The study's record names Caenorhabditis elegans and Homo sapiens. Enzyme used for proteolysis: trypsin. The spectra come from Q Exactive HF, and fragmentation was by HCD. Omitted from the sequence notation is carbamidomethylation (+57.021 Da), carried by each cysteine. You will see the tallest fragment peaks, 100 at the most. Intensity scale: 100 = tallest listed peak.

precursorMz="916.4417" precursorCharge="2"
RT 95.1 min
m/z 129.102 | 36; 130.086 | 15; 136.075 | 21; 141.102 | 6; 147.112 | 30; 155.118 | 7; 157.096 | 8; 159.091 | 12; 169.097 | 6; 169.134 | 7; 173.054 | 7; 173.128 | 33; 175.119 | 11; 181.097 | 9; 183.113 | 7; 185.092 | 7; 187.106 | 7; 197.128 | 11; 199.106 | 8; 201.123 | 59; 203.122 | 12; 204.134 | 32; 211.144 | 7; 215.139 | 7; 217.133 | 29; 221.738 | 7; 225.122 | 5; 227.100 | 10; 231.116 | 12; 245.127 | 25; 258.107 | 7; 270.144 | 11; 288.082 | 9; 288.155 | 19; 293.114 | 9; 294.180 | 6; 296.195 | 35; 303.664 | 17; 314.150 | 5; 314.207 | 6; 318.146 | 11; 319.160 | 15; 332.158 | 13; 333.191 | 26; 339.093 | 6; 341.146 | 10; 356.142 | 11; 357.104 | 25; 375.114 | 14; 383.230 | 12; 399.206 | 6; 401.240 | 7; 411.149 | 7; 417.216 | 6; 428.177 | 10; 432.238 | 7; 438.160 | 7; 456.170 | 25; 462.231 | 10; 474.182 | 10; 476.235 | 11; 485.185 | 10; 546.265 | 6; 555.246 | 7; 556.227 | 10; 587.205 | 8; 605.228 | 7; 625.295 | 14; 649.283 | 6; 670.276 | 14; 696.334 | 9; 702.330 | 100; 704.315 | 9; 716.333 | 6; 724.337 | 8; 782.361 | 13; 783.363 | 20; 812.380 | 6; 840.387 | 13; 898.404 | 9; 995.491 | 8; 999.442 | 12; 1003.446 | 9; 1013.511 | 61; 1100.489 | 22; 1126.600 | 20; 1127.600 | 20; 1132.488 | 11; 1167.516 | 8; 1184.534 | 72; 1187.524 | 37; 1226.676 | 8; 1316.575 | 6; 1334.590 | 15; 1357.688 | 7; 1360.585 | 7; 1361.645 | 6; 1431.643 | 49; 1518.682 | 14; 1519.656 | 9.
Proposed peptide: ISLSPFSTTDSAYEWK, probability 0.99
Modified residues: none | Monoisotopic mass: 1830.8676 Da | Explained intensity: 38% | Organism: Homo sapiens
What each peak is: 129.102 (y1-H2O), 130.086 (y1-NH3), 136.075 (Imm-Y), 147.112 (y1), 159.091 (Imm-W), 173.128 (a2), 183.113 (b2-H2O), 201.123 (b2), 270.144 (internal SLS-H2O), 288.155 (internal SLS), 296.195 (b3-H2O), 314.150 (internal SPF-H2O), 314.207 (b3), 332.158 (internal SPF), 333.191 (y2), 383.230 (b4-H2O), 401.240 (b4), 462.231 (y3), 625.295 (y4), 649.283 (internal PFSTTD), 696.334 (y5), 716.333 (y12²⁺), 783.363 (y6), 898.404 (y7), 999.442 (y8), 1100.489 (y9), 1187.524 (y10), 1316.575 (y11-H2O), 1334.590 (y11), 1431.643 (y12), 1518.682 (y13)